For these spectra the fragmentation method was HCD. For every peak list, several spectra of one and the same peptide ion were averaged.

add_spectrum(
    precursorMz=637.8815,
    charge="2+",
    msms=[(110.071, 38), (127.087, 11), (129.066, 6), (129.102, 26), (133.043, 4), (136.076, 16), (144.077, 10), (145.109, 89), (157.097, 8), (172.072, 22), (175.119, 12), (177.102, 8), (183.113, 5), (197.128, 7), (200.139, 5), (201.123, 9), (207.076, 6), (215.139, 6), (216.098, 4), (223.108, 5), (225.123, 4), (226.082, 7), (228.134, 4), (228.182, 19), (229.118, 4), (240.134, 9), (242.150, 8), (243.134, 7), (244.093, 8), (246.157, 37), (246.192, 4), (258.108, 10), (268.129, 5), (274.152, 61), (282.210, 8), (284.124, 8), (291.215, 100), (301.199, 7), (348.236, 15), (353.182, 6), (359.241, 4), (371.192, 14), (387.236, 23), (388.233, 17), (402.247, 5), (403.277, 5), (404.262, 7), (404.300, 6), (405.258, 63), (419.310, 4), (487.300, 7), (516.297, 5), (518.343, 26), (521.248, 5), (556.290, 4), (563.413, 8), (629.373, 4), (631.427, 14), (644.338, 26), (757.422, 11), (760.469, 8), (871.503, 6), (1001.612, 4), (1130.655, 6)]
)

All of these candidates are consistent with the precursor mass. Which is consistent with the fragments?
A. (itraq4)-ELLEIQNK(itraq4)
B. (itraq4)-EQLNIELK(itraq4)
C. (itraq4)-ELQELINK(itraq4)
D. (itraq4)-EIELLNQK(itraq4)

C ((itraq4)-ELQELINK(itraq4)). Per candidate, the matched b and y ions number 7 for A, 5 for B, 10 for C and 6 for D.

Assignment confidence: 98%
Ion assignments: 145.109: tag ion | 200.139: int IN-CO | 215.139: int EL-CO | 225.123: int EL-H2O | 228.134: int IN | 242.150: int LQ | 243.134: int EL | 246.157: a1 | 258.108: int QE | 274.152: b1 | 291.215: y1 | 353.182: int LQE-H2O | 359.241: a2 | 371.192: int LQE | 387.236: b2 | 388.233: y2-NH3 | 405.258: y2 | 487.300: a3 | 518.343: y3 | 629.373: precursor-NH3²⁺ | 631.427: y4 | 644.338: b4 | 757.422: b5 | 760.469: y5 | 871.503: y6-NH3 | 1001.612: y7